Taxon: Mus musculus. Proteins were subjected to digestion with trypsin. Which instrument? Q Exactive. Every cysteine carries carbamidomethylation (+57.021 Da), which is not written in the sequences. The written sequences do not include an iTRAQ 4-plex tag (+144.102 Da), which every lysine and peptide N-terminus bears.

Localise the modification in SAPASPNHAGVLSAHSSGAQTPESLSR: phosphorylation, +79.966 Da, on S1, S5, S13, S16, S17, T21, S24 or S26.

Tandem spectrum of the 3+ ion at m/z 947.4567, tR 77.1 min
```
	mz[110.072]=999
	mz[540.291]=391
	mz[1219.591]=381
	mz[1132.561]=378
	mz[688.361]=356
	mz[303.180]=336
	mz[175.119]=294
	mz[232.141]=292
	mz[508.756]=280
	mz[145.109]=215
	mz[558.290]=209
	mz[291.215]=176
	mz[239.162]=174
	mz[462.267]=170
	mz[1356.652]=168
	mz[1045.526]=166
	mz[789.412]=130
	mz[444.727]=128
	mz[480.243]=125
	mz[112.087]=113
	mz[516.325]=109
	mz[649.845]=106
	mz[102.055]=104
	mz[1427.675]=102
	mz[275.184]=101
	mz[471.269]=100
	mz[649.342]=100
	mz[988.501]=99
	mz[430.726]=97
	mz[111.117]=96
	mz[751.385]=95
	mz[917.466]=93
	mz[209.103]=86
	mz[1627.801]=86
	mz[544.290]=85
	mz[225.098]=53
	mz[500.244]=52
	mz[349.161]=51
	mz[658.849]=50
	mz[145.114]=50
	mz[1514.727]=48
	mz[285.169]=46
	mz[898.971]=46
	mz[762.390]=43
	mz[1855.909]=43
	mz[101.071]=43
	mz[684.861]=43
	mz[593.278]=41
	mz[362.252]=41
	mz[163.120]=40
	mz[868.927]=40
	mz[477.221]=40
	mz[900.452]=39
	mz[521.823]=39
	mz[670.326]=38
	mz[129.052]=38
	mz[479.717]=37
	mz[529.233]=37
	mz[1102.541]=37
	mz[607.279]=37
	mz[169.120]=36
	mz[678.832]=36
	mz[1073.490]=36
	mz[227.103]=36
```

b1 at 232.141, b2 at 303.180 and b4 at 471.269 will fit S5 but will not fit S1. Looking at b9^2 at 529.233, y15 at 1514.727 and y16 at 1627.801, the match is with S5, not with S13. On the basis of y12 at 1219.591, y13 at 1356.652 and y14 at 1427.675, the site that fits is S5, not S16. The modification resides on S5; written in full, SAPAS(+79.97)PNHAGVLSAHSSGAQTPESLSR.

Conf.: 99%
Explained peaks: 101.071 (imm Q); 102.055 (imm E); 110.072 (imm H); 112.087 (imm R-NH3); 145.109 (whole tag); 175.119 (y1); 209.103 (int HA); 225.098 (int HS); 227.103 (int PE); 232.141 (b1); 275.184 (a2); 285.169 (b2-H2O); 303.180 (b2); 349.161 (int PNH); 444.727 (b8-H3PO4^2); 462.267 (y4); 471.269 (b4); 477.221 (int PNHAG); 480.243 (b9-H3PO4^2); 508.756 (b10-H3PO4^2); 529.233 (b9^2); 540.291 (b5-H3PO4); 558.290 (b11-H3PO4^2); 607.279 (b11^2); 678.832 (y13^2); 688.361 (y6); 751.385 (b7-H3PO4); 762.390 (b15-H3PO4^2); 789.412 (y7); 900.452 (y8-NH3); 917.466 (y8); 988.501 (y9); 1045.526 (y10); 1132.561 (y11); 1219.591 (y12); 1356.652 (y13); 1427.675 (y14); 1514.727 (y15); 1627.801 (y16)